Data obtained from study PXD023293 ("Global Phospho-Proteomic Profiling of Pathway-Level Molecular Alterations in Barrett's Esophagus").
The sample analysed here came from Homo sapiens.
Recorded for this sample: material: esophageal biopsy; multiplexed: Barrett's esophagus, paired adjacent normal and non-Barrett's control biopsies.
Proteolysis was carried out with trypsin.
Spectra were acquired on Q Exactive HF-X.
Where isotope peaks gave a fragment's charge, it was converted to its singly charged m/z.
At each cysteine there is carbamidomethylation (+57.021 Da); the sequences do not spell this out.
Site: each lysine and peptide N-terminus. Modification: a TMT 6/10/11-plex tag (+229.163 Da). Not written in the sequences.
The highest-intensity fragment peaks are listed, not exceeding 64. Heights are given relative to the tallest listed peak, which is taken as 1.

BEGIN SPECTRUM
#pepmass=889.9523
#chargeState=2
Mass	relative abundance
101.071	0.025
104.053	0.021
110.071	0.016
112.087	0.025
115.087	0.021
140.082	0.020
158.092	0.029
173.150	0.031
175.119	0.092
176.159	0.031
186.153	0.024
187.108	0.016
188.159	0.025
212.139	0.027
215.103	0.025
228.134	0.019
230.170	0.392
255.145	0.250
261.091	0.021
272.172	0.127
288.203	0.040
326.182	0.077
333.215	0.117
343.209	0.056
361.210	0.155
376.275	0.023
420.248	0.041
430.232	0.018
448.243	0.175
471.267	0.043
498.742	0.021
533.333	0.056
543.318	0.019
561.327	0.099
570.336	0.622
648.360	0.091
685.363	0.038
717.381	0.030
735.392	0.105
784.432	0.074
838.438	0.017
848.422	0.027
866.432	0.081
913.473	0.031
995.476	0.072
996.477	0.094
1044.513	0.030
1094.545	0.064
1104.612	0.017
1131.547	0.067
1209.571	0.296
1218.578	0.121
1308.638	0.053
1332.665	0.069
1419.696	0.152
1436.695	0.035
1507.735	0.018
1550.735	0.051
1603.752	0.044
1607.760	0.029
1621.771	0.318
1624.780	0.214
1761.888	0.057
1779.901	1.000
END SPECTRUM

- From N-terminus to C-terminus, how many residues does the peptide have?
  The peptide is 14 residues long.

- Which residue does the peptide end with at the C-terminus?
  It is arginine (R).

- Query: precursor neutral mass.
  1777.890 Da, from (m/z − 1.00728) × 2.

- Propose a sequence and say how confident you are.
    MSLSSMEVDVQAPR | secure, 99%

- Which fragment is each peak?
  570.336 is y5+; 230.170 is intact tag; 1209.571 is b9+; 255.145 is y2-NH3+; 448.243 is b2+; 361.210 is b1+; 272.172 is y2+; 1218.578 is y11+; 333.215 is a1+; 735.392 is b5+; 561.327 is b3+; 175.119 is y1+; 648.360 is b4+; 866.432 is b6+; 326.182 is y3-NH3+; 784.432 is y7+; 995.476 is b7+; 1131.547 is y10+; 1094.545 is b8+; 533.333 is a3+; 343.209 is y3+; 1308.638 is b10+; 471.267 is y4+; 420.248 is a2+; 685.363 is y6+; 1436.695 is b11+; 913.473 is y8+; 1044.513 is y9+; 717.381 is b5-H2O+; 158.092 is y1-NH3+; 848.422 is b6-H2O+; 215.103 is VD internal; 101.071 is imm(Q); 112.087 is imm(R-NH3); 261.091 is ME internal; 104.053 is imm(M); 228.134 is VQ internal; 543.318 is b3-H2O+; 430.232 is b2-H2O+; 1507.735 is b12+; 838.438 is a6+; 187.108 is VD-CO internal

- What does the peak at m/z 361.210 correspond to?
  The peak at m/z 361.210 comes from b1+, that is, the first residue (M), charge 1+.

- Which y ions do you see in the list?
  y1, y2, y3, y4, y5, y6, y7, y8, y9, y10 and y11.

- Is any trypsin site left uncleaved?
  Count: 0.